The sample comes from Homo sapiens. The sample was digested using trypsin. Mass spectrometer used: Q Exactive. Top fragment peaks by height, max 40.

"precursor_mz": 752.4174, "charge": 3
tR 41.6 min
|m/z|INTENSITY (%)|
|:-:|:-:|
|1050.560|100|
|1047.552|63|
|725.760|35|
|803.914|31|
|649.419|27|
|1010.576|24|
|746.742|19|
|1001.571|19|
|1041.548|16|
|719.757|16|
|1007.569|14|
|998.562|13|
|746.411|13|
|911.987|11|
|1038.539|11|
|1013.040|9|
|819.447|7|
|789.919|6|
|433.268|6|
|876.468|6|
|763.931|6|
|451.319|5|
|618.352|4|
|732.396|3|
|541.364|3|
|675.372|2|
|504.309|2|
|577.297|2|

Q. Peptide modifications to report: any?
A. Yes, the peptide bears a TMTpro tag on the N-terminus, phosphorylation on Y7, a TMTpro tag on K9 and a TMTpro tag on K12.

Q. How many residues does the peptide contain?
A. It has 12 residues.

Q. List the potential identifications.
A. (tmtpro)-QANGGAY(ph)QK(tmtpro)PTK(tmtpro) (0.99)

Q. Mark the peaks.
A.
451.32,y1
649.42,y3
541.36,y4++
819.45,y9++
876.47,y10++
911.99,y11++
433.27,b1
504.31,b2
618.35,b3
675.37,b4
732.40,b5
803.91,b9++
719.76,precursor-H3PO4+++
746.41,precursor-H2O+++
746.74,precursor-NH3+++